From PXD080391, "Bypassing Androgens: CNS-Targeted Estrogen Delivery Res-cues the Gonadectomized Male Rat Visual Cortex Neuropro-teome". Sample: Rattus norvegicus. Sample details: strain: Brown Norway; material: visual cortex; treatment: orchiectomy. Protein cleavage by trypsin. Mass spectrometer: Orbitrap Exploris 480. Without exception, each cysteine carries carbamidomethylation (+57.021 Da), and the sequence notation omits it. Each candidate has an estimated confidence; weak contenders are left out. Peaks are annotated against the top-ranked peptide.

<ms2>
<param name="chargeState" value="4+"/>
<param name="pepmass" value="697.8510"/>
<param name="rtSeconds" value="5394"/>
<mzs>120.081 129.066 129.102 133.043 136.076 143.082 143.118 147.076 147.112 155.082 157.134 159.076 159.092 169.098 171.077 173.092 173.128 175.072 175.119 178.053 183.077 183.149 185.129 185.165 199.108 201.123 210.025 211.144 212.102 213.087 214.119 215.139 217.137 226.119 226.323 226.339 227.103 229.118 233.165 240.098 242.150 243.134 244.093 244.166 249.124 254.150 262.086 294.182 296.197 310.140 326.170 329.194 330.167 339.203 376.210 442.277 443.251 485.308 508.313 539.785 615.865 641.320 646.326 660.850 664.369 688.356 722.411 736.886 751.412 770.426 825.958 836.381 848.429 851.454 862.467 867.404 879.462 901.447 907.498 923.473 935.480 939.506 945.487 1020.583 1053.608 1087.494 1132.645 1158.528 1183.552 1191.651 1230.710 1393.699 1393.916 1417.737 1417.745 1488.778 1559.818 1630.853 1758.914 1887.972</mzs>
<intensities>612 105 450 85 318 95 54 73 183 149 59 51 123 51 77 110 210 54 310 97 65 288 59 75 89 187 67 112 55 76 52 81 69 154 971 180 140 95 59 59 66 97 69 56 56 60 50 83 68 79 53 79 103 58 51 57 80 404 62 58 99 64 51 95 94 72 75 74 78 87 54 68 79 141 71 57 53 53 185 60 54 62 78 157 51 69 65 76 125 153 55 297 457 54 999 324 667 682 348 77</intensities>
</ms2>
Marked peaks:
| m/z | ion |
|---|---|
| 1417.745 | y12 |
| 1630.853 | y15 |
| 1559.818 | y14 |
| 120.081 | Imm-F |
| 1758.914 | y17 |
| 1488.778 | y13 |
| 175.119 | y1 |
| 173.128 | a2 |
| 201.123 | b2 |
| 1191.651 | y10 |
| 851.454 | y16(2+) |
| 330.167 | SLE internal |
| 660.850 | y11(2+) |
| 443.251 | b4 |
| 1887.972 | y18 |
| 1158.528 | b12 |
| 1087.494 | b11 |
| 296.197 | b3-H2O |
| 641.320 | b6-H2O |
| 539.785 | y9(2+) |
| 935.480 | y18-H2O(2+) |
| 214.119 | AAA internal |
Proposed sequence: LSLESEGANEGAAAAPELSALEEAFRR (very high, 99%)
Molecular formula: C118H190N34O44 | Monoisotopic mass: 2787.3675 Da | Precursor mass error: +2.6 ppm | Matched intensity: 38% | Backbone bonds with an ion: 13 of 26 | Neutral mass: 2787.375 Da | Residues the ladder does not order: L1-S2, L3-E4, S5-N9, S19-R26